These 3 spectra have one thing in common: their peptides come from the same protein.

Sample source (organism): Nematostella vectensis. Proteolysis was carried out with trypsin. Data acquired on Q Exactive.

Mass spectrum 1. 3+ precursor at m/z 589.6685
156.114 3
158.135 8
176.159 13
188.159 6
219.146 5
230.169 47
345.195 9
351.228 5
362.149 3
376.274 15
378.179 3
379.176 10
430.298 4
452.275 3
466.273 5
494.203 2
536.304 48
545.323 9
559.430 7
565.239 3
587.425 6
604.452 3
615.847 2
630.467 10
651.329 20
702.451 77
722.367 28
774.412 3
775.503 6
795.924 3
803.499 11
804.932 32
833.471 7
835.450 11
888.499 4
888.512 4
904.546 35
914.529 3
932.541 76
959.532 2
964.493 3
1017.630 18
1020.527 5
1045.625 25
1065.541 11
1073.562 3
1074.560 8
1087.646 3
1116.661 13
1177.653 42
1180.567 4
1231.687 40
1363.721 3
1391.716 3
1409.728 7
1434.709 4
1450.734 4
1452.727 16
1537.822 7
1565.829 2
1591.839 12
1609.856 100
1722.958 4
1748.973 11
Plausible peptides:
- [TMT6plex]-K[TMT6plex]DTEIADC[Carbamidomethyl]K[TMT6plex] (prob. 99%)
Annotation:
* 376.274 = y1
* 536.304 = y2
* 651.329 = y3
* 722.367 = y4
* 835.450 = y5
* 964.493 = y6
* 1065.541 = y7
* 1180.567 = y8
* 587.425 = b1
* 702.451 = b2
* 803.499 = b3
* 932.541 = b4
* 1045.625 = b5
* 1116.661 = b6
* 1231.687 = b7
* 1391.716 = b8
* 914.529 = b4-H2O
* 559.430 = a1
* 775.503 = a3
* 904.546 = a4
* 1017.630 = a5
* 1363.721 = a8
* 230.169 = intact tag

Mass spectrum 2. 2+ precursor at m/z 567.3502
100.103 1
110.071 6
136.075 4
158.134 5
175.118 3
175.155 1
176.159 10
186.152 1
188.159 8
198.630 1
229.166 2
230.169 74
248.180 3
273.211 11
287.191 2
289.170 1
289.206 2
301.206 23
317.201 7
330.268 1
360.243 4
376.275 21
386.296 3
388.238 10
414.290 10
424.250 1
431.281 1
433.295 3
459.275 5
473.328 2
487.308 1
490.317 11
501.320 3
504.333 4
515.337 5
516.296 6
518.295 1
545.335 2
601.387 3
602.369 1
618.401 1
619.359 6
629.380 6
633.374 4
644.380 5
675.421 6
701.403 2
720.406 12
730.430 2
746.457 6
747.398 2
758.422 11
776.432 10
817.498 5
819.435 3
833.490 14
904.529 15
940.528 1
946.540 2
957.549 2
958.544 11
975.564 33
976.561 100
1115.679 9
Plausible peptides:
- [TMT6plex]-ALTEGGK[TMT6plex] (prob. 99%)
Annotation:
* 376.275 = y1
* 433.295 = y2
* 490.317 = y3
* 619.359 = y4
* 720.406 = y5
* 833.490 = y6
* 301.206 = b1
* 414.290 = b2
* 515.337 = b3
* 644.380 = b4
* 701.403 = b5
* 758.422 = b6
* 273.211 = a1
* 386.296 = a2
* 730.430 = a6
* 230.169 = intact tag

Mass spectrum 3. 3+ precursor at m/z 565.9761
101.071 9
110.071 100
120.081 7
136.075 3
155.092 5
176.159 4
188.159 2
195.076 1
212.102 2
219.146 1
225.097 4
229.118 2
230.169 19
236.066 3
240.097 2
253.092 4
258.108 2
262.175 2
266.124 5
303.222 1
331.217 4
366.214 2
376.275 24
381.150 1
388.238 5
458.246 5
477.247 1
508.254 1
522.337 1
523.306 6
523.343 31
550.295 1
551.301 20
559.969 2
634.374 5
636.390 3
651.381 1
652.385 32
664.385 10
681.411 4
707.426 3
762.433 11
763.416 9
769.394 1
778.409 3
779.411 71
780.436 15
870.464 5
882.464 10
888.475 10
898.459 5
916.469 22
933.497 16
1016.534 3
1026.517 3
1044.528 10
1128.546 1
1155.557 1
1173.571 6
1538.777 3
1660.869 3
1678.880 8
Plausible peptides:
- [TMT6plex]-TGYLDHQEFK[TMT6plex] (prob. 99%)
Annotation:
* 376.275 = y1
* 523.343 = y2
* 262.175 = y2++
* 652.385 = y3
* 780.436 = y4
* 331.217 = b1
* 388.238 = b2
* 551.301 = b3
* 664.385 = b4
* 779.411 = b5
* 916.469 = b6
* 1044.528 = b7
* 1173.571 = b8
* 634.374 = y3-H2O
* 762.433 = y4-H2O
* 763.416 = y4-NH3
* 508.254 = y6-NH3++
* 898.459 = b6-H2O
* 1026.517 = b7-H2O
* 1155.557 = b8-H2O
* 303.222 = a1
* 523.306 = a3
* 636.390 = a4
* 888.475 = a6
* 1016.534 = a7
* 559.969 = precursor-H2O+++
* 225.097 = internal-DH-CO
* 229.118 = internal-LD
* 240.097 = internal-QE-H2O
* 253.092 = internal-DH
* 258.108 = internal-QE
* 266.124 = internal-HQ
* 381.150 = internal-DHQ
* 101.071 = imm. Q
* 110.071 = imm. H
* 120.081 = imm. F
* 136.075 = imm. Y
* 230.169 = intact tag

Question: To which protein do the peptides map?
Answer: EF-hand domain-containing protein (NEMVEDRAFT_v1g153193, A8DV03).

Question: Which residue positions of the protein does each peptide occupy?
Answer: KDTEIADCK (178-186), TGYLDHQEFK (267-276), ALTEGGK (342-348).

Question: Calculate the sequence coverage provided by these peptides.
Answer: 6% (26 of 401 residues).